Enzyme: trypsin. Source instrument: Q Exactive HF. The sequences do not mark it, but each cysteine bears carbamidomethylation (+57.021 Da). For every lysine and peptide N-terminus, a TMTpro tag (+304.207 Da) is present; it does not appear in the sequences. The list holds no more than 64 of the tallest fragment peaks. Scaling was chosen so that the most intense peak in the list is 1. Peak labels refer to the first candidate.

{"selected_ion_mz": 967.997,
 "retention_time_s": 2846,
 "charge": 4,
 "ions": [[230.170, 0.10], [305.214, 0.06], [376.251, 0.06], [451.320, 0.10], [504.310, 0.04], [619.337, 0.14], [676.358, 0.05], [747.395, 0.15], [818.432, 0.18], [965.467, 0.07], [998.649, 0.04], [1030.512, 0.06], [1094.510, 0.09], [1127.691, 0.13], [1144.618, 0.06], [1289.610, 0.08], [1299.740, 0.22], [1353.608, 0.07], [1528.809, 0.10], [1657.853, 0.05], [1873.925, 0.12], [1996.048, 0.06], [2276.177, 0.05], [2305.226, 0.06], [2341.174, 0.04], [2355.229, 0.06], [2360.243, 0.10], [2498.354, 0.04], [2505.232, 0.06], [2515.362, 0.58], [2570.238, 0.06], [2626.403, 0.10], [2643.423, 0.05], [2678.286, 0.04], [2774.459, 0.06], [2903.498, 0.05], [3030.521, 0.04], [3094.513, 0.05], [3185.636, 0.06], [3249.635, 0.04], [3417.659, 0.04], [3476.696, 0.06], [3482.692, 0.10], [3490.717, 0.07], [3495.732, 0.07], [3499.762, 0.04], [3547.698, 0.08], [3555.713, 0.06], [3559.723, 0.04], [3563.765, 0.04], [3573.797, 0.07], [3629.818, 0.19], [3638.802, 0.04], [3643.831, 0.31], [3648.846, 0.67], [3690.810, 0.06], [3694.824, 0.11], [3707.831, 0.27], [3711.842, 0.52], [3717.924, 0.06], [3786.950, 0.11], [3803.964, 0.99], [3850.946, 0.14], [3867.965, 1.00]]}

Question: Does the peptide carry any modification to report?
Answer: Yes. Modification(s): oxidation on M7.

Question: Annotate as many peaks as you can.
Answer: y1 +K = 451.320, y3 +KD = 998.649, y4 +E = 1127.691, y6 +GD = 1299.740, y9 +GGD = 1528.809, y10 +E = 1657.853, y12 +SE = 1873.925, b1 +A = 376.251, b2 +Q = 504.310, b3 +D = 619.337, b4 +G = 676.358, b5 +A = 747.395, b6 +A = 818.432, b7 +M(ox) = 965.467, b8 +E = 1094.510, b10 +MQ = 1353.608, b13 +PLK = 1996.048, b16 +SEE = 2341.174, b19 +GGD = 2570.238, y13-H2O 2+ = 1144.618, y15-H2O = 2498.354, y16-H2O = 2626.403, y24-NH3 = 3476.696, b8-CH4SO = 1030.512, b10-CH4SO = 1289.610, b21-CH4SO = 2678.286, intact tag = 305.214

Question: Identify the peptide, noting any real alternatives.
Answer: AQDGAAM(ox)EMQPLKSEEGGDGDEKDK (confidence 99%)